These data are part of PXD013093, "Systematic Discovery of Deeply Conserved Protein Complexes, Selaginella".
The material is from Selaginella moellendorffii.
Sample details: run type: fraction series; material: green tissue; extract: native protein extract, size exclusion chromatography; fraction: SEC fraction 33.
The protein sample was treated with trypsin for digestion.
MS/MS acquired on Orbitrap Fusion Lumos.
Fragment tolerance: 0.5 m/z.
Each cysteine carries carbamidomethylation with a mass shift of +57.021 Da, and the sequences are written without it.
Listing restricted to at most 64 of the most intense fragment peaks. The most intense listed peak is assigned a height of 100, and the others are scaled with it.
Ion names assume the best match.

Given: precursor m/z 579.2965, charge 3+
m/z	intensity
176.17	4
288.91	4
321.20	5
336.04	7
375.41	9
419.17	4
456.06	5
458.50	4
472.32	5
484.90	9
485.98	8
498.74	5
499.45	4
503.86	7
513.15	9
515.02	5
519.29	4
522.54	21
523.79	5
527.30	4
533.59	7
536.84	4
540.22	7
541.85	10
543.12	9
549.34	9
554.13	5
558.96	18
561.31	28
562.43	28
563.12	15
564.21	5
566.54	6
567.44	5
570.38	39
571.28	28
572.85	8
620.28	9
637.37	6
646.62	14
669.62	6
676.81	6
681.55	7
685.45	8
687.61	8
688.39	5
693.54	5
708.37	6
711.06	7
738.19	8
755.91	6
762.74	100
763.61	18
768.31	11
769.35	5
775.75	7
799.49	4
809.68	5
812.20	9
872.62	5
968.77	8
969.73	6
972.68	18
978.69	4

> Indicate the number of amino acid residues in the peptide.
15 residues in total.

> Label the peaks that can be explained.
375.41 is y3 | 561.31 is y5 | 708.37 is y6 | 968.77 is y8 | 484.90 is y8++ | 762.74 is y13++ | 812.20 is y14++ | 768.31 is b7 | 515.02 is b9++ | 681.55 is b12++ | 738.19 is b13++ | 769.35 is b7 isotope | 969.73 is y8 isotope

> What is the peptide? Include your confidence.
LVGTHM[Oxidation]LPYFDAIDK 95%

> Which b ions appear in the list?
b7, b9, b12 and b13.

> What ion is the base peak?
The ion y13++ gives the peak at m/z 762.74; it corresponds to the last 13 residues (GTHMLPYFDAIDK), charge 2+.

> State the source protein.
beta-glucosidase (SELMODRAFT_157260, D8SPR4), residues 242 to 256; number of other genes with the same peptide: 1.